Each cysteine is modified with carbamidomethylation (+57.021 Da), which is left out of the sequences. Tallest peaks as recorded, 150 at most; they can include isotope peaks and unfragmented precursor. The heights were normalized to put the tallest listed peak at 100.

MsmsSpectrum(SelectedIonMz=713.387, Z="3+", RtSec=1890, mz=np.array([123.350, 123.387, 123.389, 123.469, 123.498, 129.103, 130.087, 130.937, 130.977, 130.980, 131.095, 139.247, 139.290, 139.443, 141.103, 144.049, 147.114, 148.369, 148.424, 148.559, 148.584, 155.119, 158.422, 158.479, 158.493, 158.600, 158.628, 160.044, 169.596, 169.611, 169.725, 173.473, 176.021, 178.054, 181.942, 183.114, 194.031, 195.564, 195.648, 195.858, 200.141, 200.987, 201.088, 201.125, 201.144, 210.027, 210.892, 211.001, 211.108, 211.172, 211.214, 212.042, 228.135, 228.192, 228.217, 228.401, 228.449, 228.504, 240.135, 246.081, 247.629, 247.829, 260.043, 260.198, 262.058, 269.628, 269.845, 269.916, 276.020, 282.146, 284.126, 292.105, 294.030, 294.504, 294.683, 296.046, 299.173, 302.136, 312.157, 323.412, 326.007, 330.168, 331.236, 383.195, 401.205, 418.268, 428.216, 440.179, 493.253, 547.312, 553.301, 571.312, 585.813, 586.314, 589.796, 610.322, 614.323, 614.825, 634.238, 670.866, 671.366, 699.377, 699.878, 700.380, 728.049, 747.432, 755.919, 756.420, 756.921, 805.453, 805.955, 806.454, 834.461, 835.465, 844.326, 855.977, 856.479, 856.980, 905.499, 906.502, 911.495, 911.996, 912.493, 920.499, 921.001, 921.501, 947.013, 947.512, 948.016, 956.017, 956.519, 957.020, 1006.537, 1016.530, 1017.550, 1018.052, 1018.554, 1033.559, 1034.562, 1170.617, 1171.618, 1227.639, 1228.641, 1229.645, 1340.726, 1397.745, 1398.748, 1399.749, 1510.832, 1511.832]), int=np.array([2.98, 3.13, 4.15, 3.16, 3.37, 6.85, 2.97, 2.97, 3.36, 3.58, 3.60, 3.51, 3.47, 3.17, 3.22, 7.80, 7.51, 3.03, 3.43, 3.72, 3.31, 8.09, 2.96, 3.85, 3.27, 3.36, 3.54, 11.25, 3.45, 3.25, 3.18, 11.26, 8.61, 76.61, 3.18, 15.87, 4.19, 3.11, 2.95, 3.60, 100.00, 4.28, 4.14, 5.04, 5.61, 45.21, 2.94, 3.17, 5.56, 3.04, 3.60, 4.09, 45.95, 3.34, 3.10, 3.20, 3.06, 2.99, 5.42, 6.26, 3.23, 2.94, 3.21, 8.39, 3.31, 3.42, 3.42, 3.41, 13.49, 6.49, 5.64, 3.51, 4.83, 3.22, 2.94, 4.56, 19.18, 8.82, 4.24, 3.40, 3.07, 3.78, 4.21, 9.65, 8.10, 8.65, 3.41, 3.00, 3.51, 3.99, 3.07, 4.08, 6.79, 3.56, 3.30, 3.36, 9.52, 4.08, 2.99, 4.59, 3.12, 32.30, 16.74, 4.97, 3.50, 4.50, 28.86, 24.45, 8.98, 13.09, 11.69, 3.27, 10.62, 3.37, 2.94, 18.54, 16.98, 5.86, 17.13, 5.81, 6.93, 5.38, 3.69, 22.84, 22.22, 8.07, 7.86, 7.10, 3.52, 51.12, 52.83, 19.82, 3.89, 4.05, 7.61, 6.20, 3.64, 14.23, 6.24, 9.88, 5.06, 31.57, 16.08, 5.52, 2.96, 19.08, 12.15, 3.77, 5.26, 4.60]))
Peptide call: NLAETVIGIGHQASSLESALK
Confidence in the match: 0.99
Close rivals: n/a
PTMs: none
Calculated monoisotopic mass: 2137.1379 Da
Protein match: Prephenate dehydrogenase (PheA, Q1Q6R0)
Position in protein: 27-47
Neutral mass: 2137.139 Da
Residues the ladder does not order: N1-L2, S15-L16
Identified fragments: {"200.141": "a2+", "956.519": "y19++ isotope", "956.017": "y19++", "228.135": "b2+", "699.377": "y14++", "1227.639": "y12+", "755.919": "y15++", "756.420": "y15++ isotope", "920.499": "y18++", "921.001": "y18++ isotope", "957.020": "y19++ 2nd isotope", "299.173": "b3+", "1397.745": "y14+", "855.977": "y17++", "905.499": "y9+", "856.479": "y17++ isotope", "699.878": "y14++ isotope", "1228.641": "y12+ isotope", "1033.559": "y10+", "805.453": "y16++", "1398.748": "y14+ isotope", "805.955": "y16++ isotope", "834.461": "y8+", "1170.617": "y11+", "614.323": "y12++", "756.921": "y15++ 2nd isotope", "302.136": "internal AET", "418.268": "y4+", "260.198": "y2+", "401.205": "internal AETV", "921.501": "y18++ 2nd isotope", "947.013": "y19-H2O++", "147.114": "y1+", "947.512": "y19-H2O++ isotope", "911.495": "y18-H2O++", "129.103": "y1-H2O+", "585.813": "y11++", "282.146": "b3-NH3+", "1034.562": "y10+ isotope", "856.980": "y17++ 2nd isotope", "906.502": "y9+ isotope", "284.126": "internal AET-H2O", "211.108": "b2-NH3+", "1229.645": "y12+ 2nd isotope", "911.996": "y18-H2O++ isotope", "1510.832": "y15+", "1171.618": "y11+ isotope", "201.125": "y4-NH3++", "700.380": "y14++ 2nd isotope", "1511.832": "y15+ isotope", "670.866": "y13++", "747.432": "y7+", "312.157": "internal ETV-H2O", "331.236": "y3+", "201.088": "internal AE", "614.825": "y12++ isotope", "1016.530": "y10-NH3+", "547.312": "y5+", "330.168": "internal ETV", "1399.749": "y14+ 2nd isotope", "912.493": "y18-H2O++ 2nd isotope", "586.314": "y11++ isotope", "948.016": "y19-H2O++ 2nd isotope", "428.216": "b4+", "835.465": "y8+ isotope", "610.322": "b6-H2O+", "806.454": "y16++ 2nd isotope", "671.366": "y13++ isotope", "553.301": "b11++", "130.087": "y1-NH3+", "1340.726": "y13+"}

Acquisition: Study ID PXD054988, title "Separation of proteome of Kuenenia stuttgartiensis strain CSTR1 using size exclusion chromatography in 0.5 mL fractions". Sample from Candidatus Kuenenia stuttgartensis. The sample: run type: fraction series; strain: CSTR1; material: cell extract; extract: size exclusion fraction F18 (0.5 mL); fraction: F18. Proteins were subjected to digestion with trypsin. MS instrument: Orbitrap Fusion | fragmentation: HCD.